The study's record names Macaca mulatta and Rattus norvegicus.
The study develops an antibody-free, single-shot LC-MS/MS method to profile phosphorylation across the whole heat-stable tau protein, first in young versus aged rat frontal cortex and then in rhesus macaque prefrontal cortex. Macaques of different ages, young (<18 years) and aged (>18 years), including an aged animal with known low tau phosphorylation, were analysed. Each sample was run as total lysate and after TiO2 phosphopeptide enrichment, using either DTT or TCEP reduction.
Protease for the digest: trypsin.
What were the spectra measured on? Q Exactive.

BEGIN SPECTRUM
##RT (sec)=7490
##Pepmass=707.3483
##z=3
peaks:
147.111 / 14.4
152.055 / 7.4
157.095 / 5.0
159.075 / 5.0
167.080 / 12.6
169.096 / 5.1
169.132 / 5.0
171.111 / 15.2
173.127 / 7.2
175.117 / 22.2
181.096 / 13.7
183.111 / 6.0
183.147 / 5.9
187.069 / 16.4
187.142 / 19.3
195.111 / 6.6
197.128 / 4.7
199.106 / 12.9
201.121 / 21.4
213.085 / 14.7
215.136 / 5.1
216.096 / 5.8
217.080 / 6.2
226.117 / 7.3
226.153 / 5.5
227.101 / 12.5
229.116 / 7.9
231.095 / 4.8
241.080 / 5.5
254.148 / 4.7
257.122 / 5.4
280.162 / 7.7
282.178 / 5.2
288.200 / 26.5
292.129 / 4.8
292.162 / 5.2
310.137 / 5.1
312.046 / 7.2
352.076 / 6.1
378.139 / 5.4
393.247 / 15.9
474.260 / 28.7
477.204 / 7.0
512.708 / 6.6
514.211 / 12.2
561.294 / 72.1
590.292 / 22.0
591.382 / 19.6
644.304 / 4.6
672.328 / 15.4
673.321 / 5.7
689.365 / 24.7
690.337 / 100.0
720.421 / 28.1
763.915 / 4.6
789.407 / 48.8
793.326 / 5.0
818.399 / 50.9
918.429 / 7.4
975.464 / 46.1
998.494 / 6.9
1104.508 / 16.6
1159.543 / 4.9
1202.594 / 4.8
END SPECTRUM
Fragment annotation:
y1 +R 175.12
y2 +L 288.20
y4 +GE 474.26
y5 +S 561.29
y6 +E 690.34
y7 +V 789.41
y9 +GE 975.46
y10 +E 1104.51
b3 +LPS[Phospho] 378.14
b5 +IV 590.29
b6 +V 689.37
b7 +E 818.40
y6-H2O 672.33
b3-H3PO4 280.16
b4-H3PO4 393.25
b6-H3PO4 591.38
b7-H3PO4 720.42
b9-H2O 998.49
a2 183.15
int EG-CO 159.08
int PT-CO 171.11
int PT-H2O 181.10
int EG 187.07
int PT 199.11
int VE-CO 201.12
int TE-H2O 213.09
int ES 217.08
int EP 227.10
int VE 229.12
int TE 231.10
int PS[Phospho]IV 477.20
int PTEGE 514.21
Top candidate: LPS[Phospho]IVVEPTEGEVESGELR [fairly confident, 90%]
Mods: phosphorylation on S3
Calculated mass: 2119.0086 Da
Precursor neutral mass: 2119.023 Da
Order not shown by the fragments: L1-S3, I4-V5, P8-T9, G11-E12, G16-E17